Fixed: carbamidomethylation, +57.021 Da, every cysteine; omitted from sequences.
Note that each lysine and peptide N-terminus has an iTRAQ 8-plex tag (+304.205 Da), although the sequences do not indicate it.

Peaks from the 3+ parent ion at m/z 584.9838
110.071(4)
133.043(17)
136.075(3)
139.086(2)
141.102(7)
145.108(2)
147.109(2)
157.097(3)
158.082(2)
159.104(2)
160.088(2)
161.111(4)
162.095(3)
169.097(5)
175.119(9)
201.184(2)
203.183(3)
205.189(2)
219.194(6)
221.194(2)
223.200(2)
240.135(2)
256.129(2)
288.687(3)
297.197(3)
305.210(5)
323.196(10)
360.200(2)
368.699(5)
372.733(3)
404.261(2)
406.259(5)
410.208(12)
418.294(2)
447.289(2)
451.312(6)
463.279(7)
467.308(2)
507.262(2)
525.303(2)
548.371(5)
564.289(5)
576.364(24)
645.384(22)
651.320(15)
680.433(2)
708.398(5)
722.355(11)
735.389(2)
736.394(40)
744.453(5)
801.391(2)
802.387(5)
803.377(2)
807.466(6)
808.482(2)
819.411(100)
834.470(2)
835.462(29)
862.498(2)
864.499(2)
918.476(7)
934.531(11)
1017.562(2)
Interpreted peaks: 175.12 y(1), 360.20 y(3), 507.26 y(4), 564.29 y(5), 651.32 y(6), 722.36 y(7), 819.41 y(8), 410.21 y(8) 2+, 918.48 y(9), 406.26 b(1), 463.28 b(2), 576.36 b(3), 736.39 b(4), 835.46 b(5), 934.53 b(6), 801.39 y(8)-H2O, 802.39 y(8)-NH3, 548.37 a(3), 708.40 a(4), 807.47 a(5), 141.10 int(PA-CO), 169.10 int(PA), 256.13 int(PAS), 133.04 C(cam) immonium, 305.21 intact tag
Likeliest peptide: TGLCVVPASGFGQR (prob. 99%)
PTMs: only the fixed ones | Elemental formula: C69[13C]7H125N22[15N]O22S | Calculated monoisotopic mass: 1751.9295 Da | Precursor mass error: +0.0 ppm | Bond coverage: 12 of 13 | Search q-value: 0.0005 | Source protein: Aminotransferase class I/classII large domain-containing protein (PHATRDRAFT_34010, B7FUH0) | Location: 426-439 | Organism: Phaeodactylum tricornutum | Observed mass: 1751.930 Da | Order taken from the database: G12-Q13

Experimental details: The sample originates from Phaeodactylum tricornutum. Sample details: material: cells. The peptides result from digestion with trypsin. Analysis was carried out on LTQ Orbitrap Velos.